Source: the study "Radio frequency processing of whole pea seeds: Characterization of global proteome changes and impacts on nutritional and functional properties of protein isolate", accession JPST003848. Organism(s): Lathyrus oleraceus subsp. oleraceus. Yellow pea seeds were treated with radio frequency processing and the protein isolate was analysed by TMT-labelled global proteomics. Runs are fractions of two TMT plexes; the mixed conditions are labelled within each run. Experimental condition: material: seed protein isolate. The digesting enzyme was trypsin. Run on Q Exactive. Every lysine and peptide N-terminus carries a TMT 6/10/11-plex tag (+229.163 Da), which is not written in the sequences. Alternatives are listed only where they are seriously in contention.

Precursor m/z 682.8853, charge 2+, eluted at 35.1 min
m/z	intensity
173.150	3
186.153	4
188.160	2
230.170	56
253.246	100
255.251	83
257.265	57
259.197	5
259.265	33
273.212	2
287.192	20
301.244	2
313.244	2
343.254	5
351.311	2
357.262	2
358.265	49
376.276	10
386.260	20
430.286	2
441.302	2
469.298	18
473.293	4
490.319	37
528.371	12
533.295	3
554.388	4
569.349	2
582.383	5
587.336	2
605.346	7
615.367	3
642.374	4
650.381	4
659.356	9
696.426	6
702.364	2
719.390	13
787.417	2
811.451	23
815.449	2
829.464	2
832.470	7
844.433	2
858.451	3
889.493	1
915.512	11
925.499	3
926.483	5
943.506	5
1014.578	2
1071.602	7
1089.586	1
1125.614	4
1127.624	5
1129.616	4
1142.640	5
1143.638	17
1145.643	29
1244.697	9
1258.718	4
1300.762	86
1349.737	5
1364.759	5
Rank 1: GVM[+15.9949]LNDNK [low] / GVM[+15.9949]INDNK [low]
Measured neutral mass: 1363.756 Da
Matched peaks, assuming the first: whole tag at 230.17, a1 at 259.20, b1 at 287.19, a2 at 358.27, y1 at 376.28, b2 at 386.26, b3-CH4SO at 469.30, y2-NH3 at 473.29, y2 at 490.32, b3 at 533.30, b4-CH4SO at 582.38, y3-H2O at 587.34, y3 at 605.35, b5-CH4SO at 696.43, y4-NH3 at 702.36, y4 at 719.39, b6-CH4SO at 811.45, y5-NH3 at 815.45, y5 at 832.47, y6-CH4SO at 915.51, b7-CH4SO at 925.50, y7-CH4SO at 1014.58, precursor at 1364.76